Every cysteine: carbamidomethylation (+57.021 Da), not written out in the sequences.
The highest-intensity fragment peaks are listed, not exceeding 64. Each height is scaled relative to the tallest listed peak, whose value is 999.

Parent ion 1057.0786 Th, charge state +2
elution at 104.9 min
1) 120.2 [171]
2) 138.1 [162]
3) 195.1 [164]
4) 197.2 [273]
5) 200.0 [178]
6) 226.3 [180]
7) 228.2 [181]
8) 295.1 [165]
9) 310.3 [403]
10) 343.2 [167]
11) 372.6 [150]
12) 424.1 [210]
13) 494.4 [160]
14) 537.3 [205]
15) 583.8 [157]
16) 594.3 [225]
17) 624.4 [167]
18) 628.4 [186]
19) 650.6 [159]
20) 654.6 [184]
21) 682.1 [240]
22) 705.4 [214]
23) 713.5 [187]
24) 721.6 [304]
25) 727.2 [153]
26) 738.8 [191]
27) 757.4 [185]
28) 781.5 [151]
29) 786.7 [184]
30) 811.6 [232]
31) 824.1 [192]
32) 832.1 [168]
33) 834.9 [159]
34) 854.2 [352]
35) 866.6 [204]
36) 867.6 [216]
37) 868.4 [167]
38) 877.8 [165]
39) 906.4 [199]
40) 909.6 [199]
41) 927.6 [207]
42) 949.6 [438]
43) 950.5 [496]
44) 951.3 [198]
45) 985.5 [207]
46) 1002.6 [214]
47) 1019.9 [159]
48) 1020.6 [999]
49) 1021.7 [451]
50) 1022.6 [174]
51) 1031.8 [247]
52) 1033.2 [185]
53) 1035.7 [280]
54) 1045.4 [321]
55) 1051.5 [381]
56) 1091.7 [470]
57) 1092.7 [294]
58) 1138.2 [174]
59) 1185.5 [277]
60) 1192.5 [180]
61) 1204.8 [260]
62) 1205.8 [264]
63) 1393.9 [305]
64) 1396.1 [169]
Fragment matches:
mz,ion
228.2,b2
650.6,b6
721.6,b7
909.6,b9
949.6,y8
1002.6,y9-H2O
1020.6,y9
1021.7,y9 M+1
1091.7,y10
1092.7,y10 M+1
1204.8,y11
Interpretation: NIPVLLAGMLAAPNLGTEYR
ID confidence: 0.99
Modifications: none
Monoisotopic mass: 2112.1401 Da
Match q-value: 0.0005
Stretches of unproven order: N1-I2, P3-L6, G8-M9, P13-R20

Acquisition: In terms of species, the sample is from Methylorubrum extorquens PA1. Sample conditions: strain: PA1; material: bacterial cells. For digestion, trypsin was used. The fragmentation method was HCD, and the measurements were made on Orbitrap Fusion. Fragment tolerance: 0.5 m/z.